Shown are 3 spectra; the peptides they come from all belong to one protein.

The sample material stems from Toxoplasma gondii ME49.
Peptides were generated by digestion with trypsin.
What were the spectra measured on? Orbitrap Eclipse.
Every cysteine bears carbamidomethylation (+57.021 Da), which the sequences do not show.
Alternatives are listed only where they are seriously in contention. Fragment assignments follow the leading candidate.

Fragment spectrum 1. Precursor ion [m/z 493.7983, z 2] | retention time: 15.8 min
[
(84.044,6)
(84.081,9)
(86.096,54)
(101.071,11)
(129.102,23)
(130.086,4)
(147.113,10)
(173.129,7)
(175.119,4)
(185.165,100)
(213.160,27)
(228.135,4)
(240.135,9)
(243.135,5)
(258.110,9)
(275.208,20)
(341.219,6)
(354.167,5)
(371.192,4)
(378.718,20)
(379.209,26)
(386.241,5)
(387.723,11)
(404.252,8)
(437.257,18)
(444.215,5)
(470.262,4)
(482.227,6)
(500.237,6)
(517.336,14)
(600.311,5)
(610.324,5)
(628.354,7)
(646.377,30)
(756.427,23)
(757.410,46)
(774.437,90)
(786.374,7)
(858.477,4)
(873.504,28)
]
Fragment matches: {"147.113": "y1 +K", "275.208": "y2 +K", "404.252": "y3 +E", "517.336": "y4 +L", "646.377": "y5 +E", "774.437": "y6 +Q", "387.723": "y6++", "873.504": "y7 +V", "437.257": "y7++", "213.160": "b2 +LV", "341.219": "b3 +Q", "470.262": "b4 +E", "129.102": "y1-H2O", "130.086": "y1-NH3", "386.241": "y3-H2O", "756.427": "y6-H2O", "757.410": "y6-NH3", "378.718": "y6-H2O++", "379.209": "y6-NH3++", "185.165": "a2", "228.135": "internal-VQ", "243.135": "internal-EL", "258.110": "internal-QE", "371.192": "internal-QEL", "500.237": "internal-QELE", "84.044": "immonium E-H2O", "84.081": "immonium K-NH3", "86.096": "immonium L/I", "101.071": "immonium Q"}
Suggested sequence: LVQELEKK (0.99)

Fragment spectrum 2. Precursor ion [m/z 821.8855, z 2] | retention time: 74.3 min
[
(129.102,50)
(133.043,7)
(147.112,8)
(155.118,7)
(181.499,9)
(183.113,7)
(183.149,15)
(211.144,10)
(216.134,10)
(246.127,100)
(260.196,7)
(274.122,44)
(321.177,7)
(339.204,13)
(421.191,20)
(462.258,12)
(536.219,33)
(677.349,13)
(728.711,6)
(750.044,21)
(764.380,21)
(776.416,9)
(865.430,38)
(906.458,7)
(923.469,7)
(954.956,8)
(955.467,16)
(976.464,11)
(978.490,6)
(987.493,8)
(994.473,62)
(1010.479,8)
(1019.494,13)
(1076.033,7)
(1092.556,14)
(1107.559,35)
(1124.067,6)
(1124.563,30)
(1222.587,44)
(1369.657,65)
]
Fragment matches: {"147.112": "y1 +K", "260.196": "y2 +L", "462.258": "y4 +SD", "677.349": "y6 +SQ", "764.380": "y7 +S", "865.430": "y8 +T", "994.473": "y9 +E", "1107.559": "y10 +I", "1222.587": "y11 +D", "1369.657": "y12 +F", "274.122": "b2 +CL", "421.191": "b3 +F", "536.219": "b4 +D", "129.102": "y1-H2O", "976.464": "y9-H2O", "133.043": "a1", "246.127": "a2"}
Suggested sequence: CLFDIETSSQSDLK (0.99)

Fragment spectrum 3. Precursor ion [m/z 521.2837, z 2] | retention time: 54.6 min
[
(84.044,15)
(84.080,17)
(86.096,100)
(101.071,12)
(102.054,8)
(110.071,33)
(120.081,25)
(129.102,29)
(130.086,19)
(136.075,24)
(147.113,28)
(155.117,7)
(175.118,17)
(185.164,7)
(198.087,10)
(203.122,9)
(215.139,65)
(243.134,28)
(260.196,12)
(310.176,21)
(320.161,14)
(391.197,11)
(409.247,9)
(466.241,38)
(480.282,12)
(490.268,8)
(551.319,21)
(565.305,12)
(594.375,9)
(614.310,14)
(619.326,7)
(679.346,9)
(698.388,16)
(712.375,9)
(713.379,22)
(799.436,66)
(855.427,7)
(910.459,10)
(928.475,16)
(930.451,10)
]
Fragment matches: {"147.113": "y1 +K", "310.176": "y2 +Y", "409.247": "y3 +V", "480.282": "y4 +A", "551.319": "y5 +A", "698.388": "y6 +F", "799.436": "y7 +T", "928.475": "y8 +E", "243.134": "b2 +LE", "129.102": "y1-H2O", "130.086": "y1-NH3", "910.459": "y8-H2O", "215.139": "a2", "320.161": "internal-TFA", "391.197": "internal-TFAA", "84.044": "immonium E-H2O", "84.080": "immonium K-NH3", "86.096": "immonium L/I", "102.054": "immonium E", "120.081": "immonium F", "136.075": "immonium Y"}
Suggested sequence: LETFAAVYK (0.99)

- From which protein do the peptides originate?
  40S ribosomal protein S7 (RPS7, A0A125YZ19).

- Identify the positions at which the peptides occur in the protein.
  CLFDIETSSQSDLK (26-39), LVQELEKK (83-90), LETFAAVYK (172-180).

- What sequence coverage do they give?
  The peptides cover 31 of the 196 residues, i.e. 16%.